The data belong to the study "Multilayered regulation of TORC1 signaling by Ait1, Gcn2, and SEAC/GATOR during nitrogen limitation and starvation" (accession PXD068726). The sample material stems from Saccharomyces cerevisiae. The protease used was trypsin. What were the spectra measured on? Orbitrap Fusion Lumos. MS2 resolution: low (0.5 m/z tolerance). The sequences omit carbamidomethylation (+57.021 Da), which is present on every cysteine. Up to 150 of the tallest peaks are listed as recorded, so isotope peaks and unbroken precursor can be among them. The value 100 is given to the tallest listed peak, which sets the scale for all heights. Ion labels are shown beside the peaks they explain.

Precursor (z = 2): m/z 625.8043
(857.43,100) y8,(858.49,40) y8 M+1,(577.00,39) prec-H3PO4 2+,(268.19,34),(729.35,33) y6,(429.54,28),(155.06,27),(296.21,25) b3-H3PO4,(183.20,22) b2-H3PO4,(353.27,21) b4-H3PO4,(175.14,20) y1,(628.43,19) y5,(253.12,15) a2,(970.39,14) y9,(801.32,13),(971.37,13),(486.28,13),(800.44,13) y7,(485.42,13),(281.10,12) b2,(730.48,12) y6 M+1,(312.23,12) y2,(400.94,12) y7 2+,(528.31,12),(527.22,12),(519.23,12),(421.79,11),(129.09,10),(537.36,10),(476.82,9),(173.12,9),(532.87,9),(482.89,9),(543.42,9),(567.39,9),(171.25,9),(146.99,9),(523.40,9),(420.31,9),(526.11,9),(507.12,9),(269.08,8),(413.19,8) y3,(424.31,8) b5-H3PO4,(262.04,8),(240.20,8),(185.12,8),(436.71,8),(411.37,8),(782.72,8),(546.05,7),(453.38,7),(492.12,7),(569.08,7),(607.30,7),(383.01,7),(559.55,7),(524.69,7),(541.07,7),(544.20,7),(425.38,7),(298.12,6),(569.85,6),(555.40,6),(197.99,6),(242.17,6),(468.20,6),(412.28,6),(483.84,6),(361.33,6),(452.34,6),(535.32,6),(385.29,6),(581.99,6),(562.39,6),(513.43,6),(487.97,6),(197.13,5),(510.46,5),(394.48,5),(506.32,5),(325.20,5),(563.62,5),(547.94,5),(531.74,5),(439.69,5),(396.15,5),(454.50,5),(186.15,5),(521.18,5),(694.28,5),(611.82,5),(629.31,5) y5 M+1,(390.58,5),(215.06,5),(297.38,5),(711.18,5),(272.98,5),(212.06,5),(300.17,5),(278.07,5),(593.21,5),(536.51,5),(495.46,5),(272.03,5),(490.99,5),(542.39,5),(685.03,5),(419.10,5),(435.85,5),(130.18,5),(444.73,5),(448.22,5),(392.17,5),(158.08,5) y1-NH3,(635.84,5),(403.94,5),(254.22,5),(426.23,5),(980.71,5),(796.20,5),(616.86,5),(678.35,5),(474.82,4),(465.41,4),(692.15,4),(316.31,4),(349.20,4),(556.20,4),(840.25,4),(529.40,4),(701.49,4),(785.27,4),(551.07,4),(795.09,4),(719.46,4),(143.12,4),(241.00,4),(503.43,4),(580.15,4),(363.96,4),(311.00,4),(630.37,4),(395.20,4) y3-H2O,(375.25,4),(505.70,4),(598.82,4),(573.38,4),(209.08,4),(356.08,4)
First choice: S[Phospho]IIGATSQTHR (very high, 99%)
Mods: phosphorylation on S1 | Molecular formula: C48H84N17O20P | Precursor mass error: +9.9 ppm | Intensity explained: 34% | Bond coverage: 8 of 10 | Protein match: Mitosis inhibitor protein kinase SWE1 (SWE1, P32944) | Protein positions: 379-389 | Measured neutral mass: 1249.594 Da